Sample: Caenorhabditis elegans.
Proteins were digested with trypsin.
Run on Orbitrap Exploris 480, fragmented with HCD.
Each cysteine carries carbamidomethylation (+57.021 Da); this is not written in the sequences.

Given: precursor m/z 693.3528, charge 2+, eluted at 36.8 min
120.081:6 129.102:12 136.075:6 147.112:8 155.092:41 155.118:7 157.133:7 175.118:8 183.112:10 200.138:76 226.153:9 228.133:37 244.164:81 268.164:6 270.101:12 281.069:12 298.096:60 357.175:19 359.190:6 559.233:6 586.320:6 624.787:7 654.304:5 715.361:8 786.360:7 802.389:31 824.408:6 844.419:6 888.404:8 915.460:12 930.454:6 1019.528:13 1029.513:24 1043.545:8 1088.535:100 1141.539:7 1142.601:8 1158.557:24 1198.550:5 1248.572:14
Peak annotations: 147.112 is y1, 244.164 is y2, 359.190 is y3, 586.320 is y5, 715.361 is y6, 802.389 is y7, 1029.513 is y9, 1158.557 is y10, 228.133 is b2, 357.175 is b3, 129.102 is y1-H2O, 226.153 is y2-H2O, 1141.539 is y10-NH3, 654.304 is b6-NH3, 200.138 is a2
Candidate: NLENLSENLDPK
Match confidence: 0.90
Close rivals: none close
Modifications: none; Calculated monoisotopic mass: 1384.6834 Da; Intensity explained: 48%; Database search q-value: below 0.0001; Species: Caenorhabditis elegans; Neutral mass: 1384.691 Da; Order taken from the database: N1-L2, N4-L5, N8-L9